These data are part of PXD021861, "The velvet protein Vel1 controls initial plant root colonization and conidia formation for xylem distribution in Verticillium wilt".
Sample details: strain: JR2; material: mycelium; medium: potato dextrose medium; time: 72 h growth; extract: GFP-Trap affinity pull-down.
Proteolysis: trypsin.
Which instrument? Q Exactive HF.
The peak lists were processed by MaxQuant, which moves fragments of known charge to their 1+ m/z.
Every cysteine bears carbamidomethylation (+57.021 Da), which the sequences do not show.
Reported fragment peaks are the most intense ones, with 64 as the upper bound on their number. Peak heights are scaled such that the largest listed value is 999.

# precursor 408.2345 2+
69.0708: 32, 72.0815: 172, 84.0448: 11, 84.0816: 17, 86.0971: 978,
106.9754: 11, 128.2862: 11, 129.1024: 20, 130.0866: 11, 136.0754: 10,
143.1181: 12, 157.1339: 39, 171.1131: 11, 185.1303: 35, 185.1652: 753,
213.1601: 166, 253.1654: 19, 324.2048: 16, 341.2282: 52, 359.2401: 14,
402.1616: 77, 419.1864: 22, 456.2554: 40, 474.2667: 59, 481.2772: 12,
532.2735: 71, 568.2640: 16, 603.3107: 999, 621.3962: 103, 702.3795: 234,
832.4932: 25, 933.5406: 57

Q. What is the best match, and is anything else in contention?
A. IVALRDE
Chance of being right: 95%

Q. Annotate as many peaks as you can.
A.
m/z 603.3107: y5
m/z 86.0971: L/I immonium
m/z 185.1652: a2
m/z 702.3795: y6
m/z 72.0815: V immonium
m/z 213.1601: b2
m/z 402.1616: y3-NH3
m/z 532.2735: y4
m/z 341.2282: ALR internal
m/z 456.2554: ALRD internal
m/z 157.1339: AL-CO internal
m/z 185.1303: AL internal
m/z 419.1864: y3
m/z 143.1181: VA-CO internal
m/z 171.1131: VA internal
m/z 84.0448: E-H2O immonium